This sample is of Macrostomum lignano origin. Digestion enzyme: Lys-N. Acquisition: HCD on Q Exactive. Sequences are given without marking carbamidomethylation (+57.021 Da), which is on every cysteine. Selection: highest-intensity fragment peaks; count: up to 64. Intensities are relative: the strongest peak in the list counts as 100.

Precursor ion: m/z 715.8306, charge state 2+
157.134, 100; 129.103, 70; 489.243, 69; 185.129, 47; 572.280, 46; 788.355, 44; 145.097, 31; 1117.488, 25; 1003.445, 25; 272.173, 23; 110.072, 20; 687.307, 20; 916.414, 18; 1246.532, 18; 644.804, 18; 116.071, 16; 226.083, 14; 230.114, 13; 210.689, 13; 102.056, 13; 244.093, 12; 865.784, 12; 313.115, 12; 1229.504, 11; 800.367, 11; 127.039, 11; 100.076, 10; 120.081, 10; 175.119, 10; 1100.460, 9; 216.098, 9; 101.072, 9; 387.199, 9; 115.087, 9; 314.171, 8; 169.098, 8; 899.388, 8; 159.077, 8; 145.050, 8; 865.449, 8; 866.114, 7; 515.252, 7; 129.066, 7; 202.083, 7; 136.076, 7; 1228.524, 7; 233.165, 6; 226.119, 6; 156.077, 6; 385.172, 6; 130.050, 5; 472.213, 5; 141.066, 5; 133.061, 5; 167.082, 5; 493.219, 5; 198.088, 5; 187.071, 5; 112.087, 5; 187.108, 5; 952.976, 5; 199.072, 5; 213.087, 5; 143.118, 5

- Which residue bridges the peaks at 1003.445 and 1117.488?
  With a residue mass of 114.043, asparagine (N) matches the gap of 114.043.

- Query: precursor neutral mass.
  From (m/z − 1.00728) × 2 we get 1429.647 Da.

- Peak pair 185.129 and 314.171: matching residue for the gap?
  The distance between the peaks is 129.042, which fits the residue mass of glutamate (E), 129.043.

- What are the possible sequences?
  - AIENSQTDGQDRP (prob. 0.99)

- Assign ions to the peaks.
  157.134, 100 a2+; 129.103, 70 unknown; 489.243, 69 unknown; 185.129, 47 b2+; 572.280, 46 y5+; 788.355, 44 y7+; 145.097, 31 unknown; 1117.488, 25 y10+; 1003.445, 25 y9+; 272.173, 23 y2+; 110.072, 20 unknown; 687.307, 20 y6+; 916.414, 18 unknown; 1246.532, 18 y11+; 644.804, 18 unknown; 116.071, 16 y1+; 226.083, 14 internal EN-H2O; 230.114, 13 internal QT; 210.689, 13 unknown; 102.056, 13 E immonium; 244.093, 12 internal EN; 865.784, 12 unknown; 313.115, 12 unknown; 1229.504, 11 y11-NH3+; 800.367, 11 unknown; 127.039, 11 unknown; 100.076, 10 unknown; 120.081, 10 unknown; 175.119, 10 unknown; 1100.460, 9 y10-NH3+; 216.098, 9 internal SQ; 101.072, 9 Q immonium; 387.199, 9 y3+; 115.087, 9 unknown; 314.171, 8 b3+; 169.098, 8 unknown; 899.388, 8 unknown; 159.077, 8 unknown; 145.050, 8 unknown; 865.449, 8 unknown; 866.114, 7 unknown; 515.252, 7 b5+; 129.066, 7 unknown; 202.083, 7 internal NS; 136.076, 7 unknown; 1228.524, 7 y11-H2O+; 233.165, 6 unknown; 226.119, 6 unknown; 156.077, 6 unknown; 385.172, 6 unknown; 130.050, 5 unknown; 472.213, 5 unknown; 141.066, 5 unknown; 133.061, 5 unknown; 167.082, 5 unknown; 493.219, 5 y9-H2O++; 198.088, 5 internal SQ-H2O; 187.071, 5 unknown; 112.087, 5 R-NH3 immonium; 187.108, 5 unknown; 952.976, 5 unknown; 199.072, 5 unknown; 213.087, 5 unknown; 143.118, 5 unknown

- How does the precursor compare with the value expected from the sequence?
  That is an error of +2.3 ppm, since the calculated m/z is 715.8290.

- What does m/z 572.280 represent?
  The ion y5+ accounts for m/z 572.280: the last 5 residues (GQDRP), charge 1+.